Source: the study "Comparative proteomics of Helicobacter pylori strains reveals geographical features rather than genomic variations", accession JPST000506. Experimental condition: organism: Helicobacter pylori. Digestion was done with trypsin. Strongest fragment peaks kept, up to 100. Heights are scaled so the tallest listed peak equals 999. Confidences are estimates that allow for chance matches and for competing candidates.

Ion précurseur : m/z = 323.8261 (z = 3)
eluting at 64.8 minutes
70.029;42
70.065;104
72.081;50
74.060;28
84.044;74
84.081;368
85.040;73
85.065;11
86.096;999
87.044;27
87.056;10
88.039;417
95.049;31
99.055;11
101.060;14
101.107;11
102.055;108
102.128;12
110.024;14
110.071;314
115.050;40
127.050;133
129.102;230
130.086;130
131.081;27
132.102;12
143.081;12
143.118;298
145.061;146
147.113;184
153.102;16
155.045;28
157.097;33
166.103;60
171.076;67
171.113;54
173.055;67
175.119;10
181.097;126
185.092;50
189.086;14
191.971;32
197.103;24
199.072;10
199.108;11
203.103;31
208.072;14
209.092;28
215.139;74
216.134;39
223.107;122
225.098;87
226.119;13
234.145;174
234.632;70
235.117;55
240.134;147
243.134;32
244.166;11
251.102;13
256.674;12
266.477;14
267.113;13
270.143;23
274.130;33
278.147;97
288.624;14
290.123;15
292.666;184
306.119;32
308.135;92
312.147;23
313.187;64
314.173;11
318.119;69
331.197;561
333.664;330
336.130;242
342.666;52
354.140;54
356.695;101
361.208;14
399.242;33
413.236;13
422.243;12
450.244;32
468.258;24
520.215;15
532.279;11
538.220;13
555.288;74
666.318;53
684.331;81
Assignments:
immonium P: 70.065
y1(2+): 74.060
immonium E-H2O: 84.044
immonium K-NH3: 84.081
immonium L/I: 86.096
a1: 88.039
immonium K: 101.107
immonium E: 102.055
immonium H: 110.071
y1-H2O: 129.102
y1-NH3: 130.086
int. GL-CO: 143.118
a2: 145.061
y1: 147.113
b2-H2O: 155.045
y3-H2O(2+): 157.097
y3(2+): 166.103
int. GL: 171.113
b2: 173.055
int. PS: 185.092
int. SH-CO: 197.103
int. LE-CO: 215.139
y2-H2O: 216.134
int. SH: 225.098
y4-NH3(2+): 226.119
y2: 234.145
y4(2+): 234.632
int. HP: 235.117
int. LE: 243.134
y7(3+): 266.477
y5(2+): 278.147
y3-H2O: 313.187
y3-NH3: 314.173
y3: 331.197
y6-H2O(2+): 333.664
int. ESH-H2O: 336.130
y6(2+): 342.666
int. ESH: 354.140
y4-H2O: 450.244
y4: 468.258
y5: 555.288
y6-H2O: 666.318
y6: 684.331
Assignment: DGLESHPSK
Certainty: 0.99
Theoretical neutral mass: 968.4563 Da | Mass error: +0.2 ppm | Share of listed intensity explained: 76% | Backbone bonds with an ion: 7 of 8 | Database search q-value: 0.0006 | Precursor neutral mass: 968.456 Da